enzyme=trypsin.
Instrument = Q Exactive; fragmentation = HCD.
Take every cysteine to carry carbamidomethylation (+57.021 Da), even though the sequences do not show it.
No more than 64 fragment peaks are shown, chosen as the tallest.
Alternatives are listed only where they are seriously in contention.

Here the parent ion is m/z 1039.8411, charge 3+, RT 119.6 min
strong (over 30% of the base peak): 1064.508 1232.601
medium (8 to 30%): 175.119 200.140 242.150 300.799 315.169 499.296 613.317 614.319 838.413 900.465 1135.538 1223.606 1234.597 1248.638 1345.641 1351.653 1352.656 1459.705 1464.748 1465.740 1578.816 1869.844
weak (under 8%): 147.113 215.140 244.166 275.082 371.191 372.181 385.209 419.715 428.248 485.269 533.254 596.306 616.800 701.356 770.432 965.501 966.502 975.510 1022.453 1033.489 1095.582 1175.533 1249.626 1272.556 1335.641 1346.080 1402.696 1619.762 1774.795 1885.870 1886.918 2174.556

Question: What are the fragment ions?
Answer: 175.119 y_1; 200.140 b_2; 215.140 int(TI); 242.150 int(LGA); 275.082 int(CGG); 315.169 b_3; 419.715 y_7²⁺; 428.248 b_4; 485.269 b_5; 499.296 y_4; 596.306 y_5-H2O; 614.319 y_5; 616.800 y_11²⁺; 701.356 y_6; 770.432 b_8; 838.413 y_7; 1064.508 y_9; 1135.538 y_10; 1232.601 y_11; 1248.638 b_12; 1345.641 y_25²⁺; 1402.696 y_13; 1459.705 y_14; 1619.762 y_15; 1869.844 y_17; 1885.870 b_18

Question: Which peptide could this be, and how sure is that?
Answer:
1. AKDLGATIESYVSYCGGLPAPEHSDNPLR (99%)

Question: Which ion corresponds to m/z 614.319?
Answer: The ion y_5 gives the peak at m/z 614.319; it corresponds to the last 5 residues (DNPLR), charge 1+.

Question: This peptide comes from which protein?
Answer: Alpha-aminoadipic semialdehyde synthase, mitochondrial (Aass, A2VCW9), residues 619 to 647 (not unique: other genes encoding it, 1).

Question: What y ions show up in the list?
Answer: y1, y4, y5, y6, y7, y9, y10, y11, y13, y14, y15, y17 and y25.